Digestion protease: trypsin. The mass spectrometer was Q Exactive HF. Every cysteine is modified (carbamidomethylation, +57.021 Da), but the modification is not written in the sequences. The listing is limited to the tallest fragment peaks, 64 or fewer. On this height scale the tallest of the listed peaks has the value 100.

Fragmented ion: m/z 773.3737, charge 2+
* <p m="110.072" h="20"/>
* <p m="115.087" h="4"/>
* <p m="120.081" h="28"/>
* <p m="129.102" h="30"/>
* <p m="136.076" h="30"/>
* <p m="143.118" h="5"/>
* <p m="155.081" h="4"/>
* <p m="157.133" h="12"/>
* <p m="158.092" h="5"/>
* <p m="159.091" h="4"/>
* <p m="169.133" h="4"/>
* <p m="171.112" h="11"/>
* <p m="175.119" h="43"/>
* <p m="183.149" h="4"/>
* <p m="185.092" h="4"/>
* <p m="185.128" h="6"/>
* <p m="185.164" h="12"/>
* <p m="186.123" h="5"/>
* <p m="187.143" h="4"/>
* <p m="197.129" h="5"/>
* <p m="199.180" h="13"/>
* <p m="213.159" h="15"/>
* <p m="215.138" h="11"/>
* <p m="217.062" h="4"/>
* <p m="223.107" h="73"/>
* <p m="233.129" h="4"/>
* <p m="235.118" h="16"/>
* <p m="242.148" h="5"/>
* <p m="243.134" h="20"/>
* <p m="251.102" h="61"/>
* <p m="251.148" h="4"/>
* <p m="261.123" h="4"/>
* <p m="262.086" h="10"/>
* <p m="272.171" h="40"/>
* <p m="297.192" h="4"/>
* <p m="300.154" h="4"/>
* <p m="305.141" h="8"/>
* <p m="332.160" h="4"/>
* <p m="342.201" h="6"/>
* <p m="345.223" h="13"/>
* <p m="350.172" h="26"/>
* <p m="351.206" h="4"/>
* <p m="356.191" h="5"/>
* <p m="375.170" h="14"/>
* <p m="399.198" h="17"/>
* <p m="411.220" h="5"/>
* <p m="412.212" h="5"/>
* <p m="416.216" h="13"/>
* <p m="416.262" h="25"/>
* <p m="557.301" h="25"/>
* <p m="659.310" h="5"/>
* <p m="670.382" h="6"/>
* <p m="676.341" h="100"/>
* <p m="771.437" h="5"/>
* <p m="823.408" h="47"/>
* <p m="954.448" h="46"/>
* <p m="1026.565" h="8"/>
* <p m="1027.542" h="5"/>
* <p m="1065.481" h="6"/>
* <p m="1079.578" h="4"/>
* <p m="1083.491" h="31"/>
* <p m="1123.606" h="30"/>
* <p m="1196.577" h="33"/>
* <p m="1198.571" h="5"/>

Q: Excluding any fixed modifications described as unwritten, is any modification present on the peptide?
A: No, none.

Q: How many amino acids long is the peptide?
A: A total of 13 residues.

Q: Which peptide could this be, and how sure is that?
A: SYVLEMFPYPSGR
Probability correct: 99%

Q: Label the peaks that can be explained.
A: [(120.081, "Imm-F"), (136.076, "Imm-Y"), (158.092, "y1-NH3"), (175.119, "y1"), (185.092, "internal PS"), (185.164, "internal VL-CO"), (213.159, "internal VL"), (215.138, "internal LE-CO"), (223.107, "a2"), (233.129, "internal PY-CO"), (243.134, "internal LE"), (251.102, "b2"), (261.123, "internal PY"), (332.160, "b3-H2O"), (342.201, "internal VLE"), (350.172, "b3"), (399.198, "y4-NH3"), (412.212, "y7++"), (659.310, "y6-NH3"), (676.341, "y6"), (823.408, "y7"), (954.448, "y8"), (1065.481, "y9-H2O"), (1083.491, "y9"), (1196.577, "y10")]

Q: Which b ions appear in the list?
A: b2 and b3.